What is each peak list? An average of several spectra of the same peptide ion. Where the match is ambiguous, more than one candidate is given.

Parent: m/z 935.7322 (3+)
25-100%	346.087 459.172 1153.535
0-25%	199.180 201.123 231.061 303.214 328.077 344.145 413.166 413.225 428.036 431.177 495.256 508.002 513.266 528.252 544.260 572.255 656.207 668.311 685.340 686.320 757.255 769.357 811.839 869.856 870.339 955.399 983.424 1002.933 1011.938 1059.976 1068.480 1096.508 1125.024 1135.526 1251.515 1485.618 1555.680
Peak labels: y3 = 413.225, y4 = 528.252, y6 = 686.320, y10 = 1251.515, b2 = 231.061, b3 = 346.087, b4 = 459.172, b5 = 572.255, b6 = 685.340, y6-H2O = 668.311, y7-H3PO4 = 769.357, y10-H3PO4 = 1153.535, y13-H3PO4 = 1485.618, y14-H3PO4++ = 811.839, y17-H3PO4++ = 955.399, y18-H3PO4++ = 1011.938, y19-H3PO4++ = 1068.480, y20-H3PO4++ = 1125.024, b3-H2O = 328.077, a4 = 431.177, a5 = 544.260, internal-DDI = 344.145
Rank 1: DDDILILTADHGC(cam)DPTWT(ph)GTDHTR
How sure: likely, 65%
Alternative assignments: DDDILILTADHGC(cam)DPT(ph)WTGTDHTR (long shot, 25%); DDDILILTADHGC(cam)DPTWTGT(ph)DHTR (long shot, 10%)
Same sequence; the site is what is uncertain.
Taxon: Escherichia coli

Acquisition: The biological material was derived from Escherichia coli. Peptide fragmentation: HCD.